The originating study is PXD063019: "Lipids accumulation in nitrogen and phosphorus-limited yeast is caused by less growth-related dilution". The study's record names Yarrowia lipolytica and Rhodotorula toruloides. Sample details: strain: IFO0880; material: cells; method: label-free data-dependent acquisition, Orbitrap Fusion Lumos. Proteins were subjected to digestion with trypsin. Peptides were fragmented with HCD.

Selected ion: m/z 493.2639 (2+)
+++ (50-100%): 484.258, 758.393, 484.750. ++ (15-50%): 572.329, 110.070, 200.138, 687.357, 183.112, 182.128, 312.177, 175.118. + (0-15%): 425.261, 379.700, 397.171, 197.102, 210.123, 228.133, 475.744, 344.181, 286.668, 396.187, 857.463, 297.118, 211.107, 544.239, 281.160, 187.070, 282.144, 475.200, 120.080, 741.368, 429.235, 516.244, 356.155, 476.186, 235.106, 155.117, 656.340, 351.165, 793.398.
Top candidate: QVADFLHR
Confidence in the match: 0.99
Other candidates: none
Modifications: none
Chemical formula: C44H68N14O12
Calculated monoisotopic mass: 984.5141 Da
Error: -0.9 ppm
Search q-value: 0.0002
Peak labels:
484.258  precursor-H2O^2+
758.393  y6
484.750  precursor-NH3^2+
572.329  y4
110.070  imm(H)
200.138  a2
687.357  y5
312.177  y2
175.118  y1
425.261  y3
379.700  y6^2+
397.171  b4-NH3
210.123  b2-H2O
228.133  b2
344.181  y5^2+
286.668  y4^2+
396.187  b4-H2O
857.463  y7
211.107  b2-NH3
544.239  b5-NH3
281.160  b3-H2O
187.070  int AD
282.144  b3-NH3
120.080  imm(F)
741.368  y6-NH3
429.235  y7^2+
656.340  b6-H2O
793.398  b7-H2O